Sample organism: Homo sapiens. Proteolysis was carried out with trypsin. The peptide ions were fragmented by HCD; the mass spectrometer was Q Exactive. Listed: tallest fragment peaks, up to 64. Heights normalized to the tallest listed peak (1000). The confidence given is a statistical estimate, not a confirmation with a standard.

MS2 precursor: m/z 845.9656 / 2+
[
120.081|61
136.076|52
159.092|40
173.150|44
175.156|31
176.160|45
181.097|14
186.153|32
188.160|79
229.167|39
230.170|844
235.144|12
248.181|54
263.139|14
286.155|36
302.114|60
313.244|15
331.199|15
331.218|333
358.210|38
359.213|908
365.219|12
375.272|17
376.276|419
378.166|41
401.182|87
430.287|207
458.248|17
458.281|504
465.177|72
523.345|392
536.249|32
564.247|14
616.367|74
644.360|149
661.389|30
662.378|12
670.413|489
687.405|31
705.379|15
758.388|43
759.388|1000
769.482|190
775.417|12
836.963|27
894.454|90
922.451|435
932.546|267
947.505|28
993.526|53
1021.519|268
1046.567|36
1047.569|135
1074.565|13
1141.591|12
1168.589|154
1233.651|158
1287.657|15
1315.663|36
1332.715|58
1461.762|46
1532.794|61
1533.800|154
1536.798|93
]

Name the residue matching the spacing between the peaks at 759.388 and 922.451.
Peak-to-peak difference 163.063; matches tyrosine (Y), residue mass 163.063.

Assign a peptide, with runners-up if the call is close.
#1 (tmt)-EVWDYVFFK(tmt): 0.99

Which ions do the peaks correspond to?
y(1) 376.276 | y(2) 523.345 | y(3) 670.413 | y(4) 769.482 | y(5) 932.546 | y(6) 1047.569 | y(7) 1233.651 | y(8) 1332.715 | b(1) 359.213 | b(2) 458.281 | b(3) 644.360 | b(4) 759.388 | b(5) 922.451 | b(6) 1021.519 | b(7) 1168.589 | b(8) 1315.663 | a(1) 331.218 | a(2) 430.287 | a(3) 616.367 | a(5) 894.454 | a(6) 993.526 | a(8) 1287.657 | p-H2O^2+ 836.963 | int(YV-CO) 235.144 | int(YV) 263.139 | int(VW) 286.155 | int(WD) 302.114 | int(DYV) 378.166 | int(VWD) 401.182 | int(WDY) 465.177 | int(VWDY) 564.247 | imm(F) 120.081 | imm(Y) 136.076 | imm(W) 159.092 | intact tag 230.170

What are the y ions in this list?
y1, y2, y3, y4, y5, y6, y7 and y8.